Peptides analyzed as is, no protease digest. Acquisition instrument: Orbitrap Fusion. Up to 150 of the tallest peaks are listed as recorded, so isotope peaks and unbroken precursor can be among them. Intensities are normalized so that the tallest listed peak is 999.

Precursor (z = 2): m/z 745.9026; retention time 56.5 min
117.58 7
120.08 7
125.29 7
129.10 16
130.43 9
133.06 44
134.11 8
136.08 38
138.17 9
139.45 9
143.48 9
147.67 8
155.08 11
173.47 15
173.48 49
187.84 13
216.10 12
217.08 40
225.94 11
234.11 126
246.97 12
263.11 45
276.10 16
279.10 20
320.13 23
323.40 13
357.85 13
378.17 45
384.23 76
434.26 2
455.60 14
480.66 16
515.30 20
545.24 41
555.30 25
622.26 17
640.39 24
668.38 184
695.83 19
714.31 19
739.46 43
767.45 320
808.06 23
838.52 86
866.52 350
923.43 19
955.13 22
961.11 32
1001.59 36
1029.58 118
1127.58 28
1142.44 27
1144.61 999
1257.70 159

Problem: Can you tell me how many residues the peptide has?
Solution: Its length is 14 residues.

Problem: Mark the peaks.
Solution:
y1 +N 133.06
y2 +T 234.11
b6 555.30
b7 +I 668.38
b8 +V 767.45
b8(2+) 384.23
b9 +V 866.52
b10 +Y 1029.58
b10(2+) 515.30
b11 +D 1144.61
b12 +I 1257.70
y2-H2O 216.10
y2-NH3 217.08
b11-NH3 1127.58
a7 640.39
a8 739.46
a9 838.52
a10 1001.59
internal-YD 279.10
internal-VYD 378.17
Y immonium 136.08

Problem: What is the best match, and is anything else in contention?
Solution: RGAQAAIVVYDITN
Est. probability: 0.99

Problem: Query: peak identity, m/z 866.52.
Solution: What appears at m/z 866.52 is b9, namely the first 9 residues (RGAQAAIVV), charge 1+.